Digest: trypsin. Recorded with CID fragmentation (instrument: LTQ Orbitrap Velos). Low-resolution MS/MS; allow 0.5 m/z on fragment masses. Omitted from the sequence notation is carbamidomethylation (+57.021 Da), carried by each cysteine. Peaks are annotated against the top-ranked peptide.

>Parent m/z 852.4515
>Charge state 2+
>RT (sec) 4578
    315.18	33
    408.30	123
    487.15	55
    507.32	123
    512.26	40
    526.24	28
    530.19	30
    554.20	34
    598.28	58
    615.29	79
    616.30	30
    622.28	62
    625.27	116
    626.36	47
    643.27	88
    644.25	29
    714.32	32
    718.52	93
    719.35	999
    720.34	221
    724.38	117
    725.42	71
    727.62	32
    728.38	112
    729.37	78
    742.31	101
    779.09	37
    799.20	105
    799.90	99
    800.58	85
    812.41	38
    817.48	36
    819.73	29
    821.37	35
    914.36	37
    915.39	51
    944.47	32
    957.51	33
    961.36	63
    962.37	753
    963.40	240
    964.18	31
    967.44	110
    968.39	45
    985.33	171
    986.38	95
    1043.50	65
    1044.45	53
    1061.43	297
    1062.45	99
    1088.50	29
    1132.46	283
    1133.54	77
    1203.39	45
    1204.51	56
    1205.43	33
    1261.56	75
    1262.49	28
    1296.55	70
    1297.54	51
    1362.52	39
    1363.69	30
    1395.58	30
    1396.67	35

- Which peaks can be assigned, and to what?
  y3: 408.30
y4: 507.32
b5-H2O: 554.20
a6: 615.29
y5: 622.28
b6-H2O: 625.27
b6-H2O+i: 626.36
b6: 643.27
b6+i: 644.25
a7: 714.32
y6: 719.35
y6+i: 720.34
b7-H2O: 724.38
b7-H2O+i: 725.42
b7: 742.31
y8-H2O: 944.47
a9: 957.51
y8: 962.37
y8+i: 963.40
b9-H2O: 967.44
b9: 985.33
b9+i: 986.38
y9-H2O: 1043.50
y9: 1061.43
y9+i: 1062.45
y10: 1132.46
y10+i: 1133.54
y11: 1261.56
y11+i: 1262.49
b12: 1296.55
b12+i: 1297.54
y12: 1362.52
y12+i: 1363.69
b13: 1395.58

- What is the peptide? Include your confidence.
  VLETEAVDQPDVVQR[Label:13C(6)] - secure

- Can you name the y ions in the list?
  y3, y4, y5, y6, y8, y9, y10, y11 and y12.

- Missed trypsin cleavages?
  No.

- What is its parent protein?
  Brefeldin A-inhibited guanine nucleotide-exchange protein 3 (ARFGEF3, Q5TH69), residues 551 to 565.

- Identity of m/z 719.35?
  Peak at m/z 719.35, assigned y6: the last 6 residues (PDVVQR), charge 1+.